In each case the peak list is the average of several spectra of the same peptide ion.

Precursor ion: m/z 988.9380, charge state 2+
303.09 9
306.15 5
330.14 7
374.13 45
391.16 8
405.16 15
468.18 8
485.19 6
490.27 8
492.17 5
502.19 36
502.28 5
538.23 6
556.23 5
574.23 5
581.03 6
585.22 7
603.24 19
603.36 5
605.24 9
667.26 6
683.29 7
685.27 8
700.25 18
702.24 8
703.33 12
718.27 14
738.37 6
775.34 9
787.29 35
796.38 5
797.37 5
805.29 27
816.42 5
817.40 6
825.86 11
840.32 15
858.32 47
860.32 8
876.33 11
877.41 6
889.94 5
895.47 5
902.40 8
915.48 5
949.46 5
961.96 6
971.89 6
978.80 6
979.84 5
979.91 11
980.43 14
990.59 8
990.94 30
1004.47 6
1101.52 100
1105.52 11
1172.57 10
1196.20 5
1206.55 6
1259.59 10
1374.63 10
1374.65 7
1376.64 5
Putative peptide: (+42.01)-MEAQTDSAPGGGDDLAIMR
Assignment confidence: 99%
Mods: acetylation on the N-terminus; Elemental formula: C79H129N23O32S2; Calculated monoisotopic mass: 1975.8615 Da; Bond coverage: 12 of 18
Assignments:
303.09 9 b2
306.15 5 y2
330.14 7 ?
374.13 45 b3
391.16 8 ?
405.16 15 ?
468.18 8 ?
485.19 6 ?
490.27 8 y4
492.17 5 ?
502.19 36 b4
502.28 5 ?
538.23 6 ?
556.23 5 ?
574.23 5 ?
581.03 6 ?
585.22 7 b5-H2O
603.24 19 b5
603.36 5 y5
605.24 9 ?
667.26 6 ?
683.29 7 ?
685.27 8 ?
700.25 18 b6-H2O
702.24 8 ?
703.33 12 ?
718.27 14 b6
738.37 6 ?
775.34 9 ?
787.29 35 b7-H2O
796.38 5 ?
797.37 5 ?
805.29 27 b7
816.42 5 ?
817.40 6 ?
825.86 11 ?
840.32 15 ?
858.32 47 b8-H2O
860.32 8 ?
876.33 11 b8
877.41 6 ?
889.94 5 ?
895.47 5 ?
902.40 8 y18²⁺
915.48 5 ?
949.46 5 ?
961.96 6 ?
971.89 6 ?
978.80 6 ?
979.84 5 ?
979.91 11 parent-H2O²⁺
980.43 14 parent-NH3²⁺
990.59 8 ?
990.94 30 ?
1004.47 6 y10
1101.52 100 y11
1105.52 11 ?
1172.57 10 y12
1196.20 5 ?
1206.55 6 ?
1259.59 10 y13
1374.63 10 y14
1374.65 7 ?
1376.64 5 ?

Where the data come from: The sample comes from Zea mays. Peptide fragmentation: CID.